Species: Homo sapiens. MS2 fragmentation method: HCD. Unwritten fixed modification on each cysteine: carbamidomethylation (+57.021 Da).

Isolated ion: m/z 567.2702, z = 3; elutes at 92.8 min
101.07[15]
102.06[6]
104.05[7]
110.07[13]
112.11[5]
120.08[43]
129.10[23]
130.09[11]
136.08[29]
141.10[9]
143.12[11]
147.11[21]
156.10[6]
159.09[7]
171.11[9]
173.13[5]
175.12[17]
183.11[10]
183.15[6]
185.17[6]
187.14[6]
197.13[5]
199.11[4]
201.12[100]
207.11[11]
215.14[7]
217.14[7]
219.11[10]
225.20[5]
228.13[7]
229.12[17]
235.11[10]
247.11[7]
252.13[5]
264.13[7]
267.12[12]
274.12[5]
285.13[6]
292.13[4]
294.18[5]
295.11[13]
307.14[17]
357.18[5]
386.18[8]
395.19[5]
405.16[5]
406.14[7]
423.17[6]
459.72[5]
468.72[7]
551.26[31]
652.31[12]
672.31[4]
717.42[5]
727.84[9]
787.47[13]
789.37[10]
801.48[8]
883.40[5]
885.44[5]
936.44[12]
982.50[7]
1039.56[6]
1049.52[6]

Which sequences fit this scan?
DLQYMIFHTPFCK
How sure: high, 99%
Runners-up: n/a

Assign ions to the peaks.
y1 (147.11) | y2 (307.14) | y4 (551.26) | y5 (652.31) | y6 (789.37) | y6(2+) (395.19) | y7 (936.44) | y7(2+) (468.72) | y8 (1049.52) | y10(2+) (672.31) | b2 (229.12) | b3 (357.18) | y1-H2O (129.10) | y1-NH3 (130.09) | y6-H2O(2+) (386.18) | y7-H2O(2+) (459.72) | y11-NH3(2+) (727.84) | a2 (201.12) | internal TP-CO (171.11) | internal TP (199.11) | internal QY-CO (264.13) | internal YM-CO (267.12) | internal FH (285.13) | internal QY (292.13) | internal YM (295.11) | internal PFC (405.16) | internal QYM (423.17) | imm(Q) (101.07) | imm(M) (104.05) | imm(H) (110.07) | imm(F) (120.08) | imm(Y) (136.08)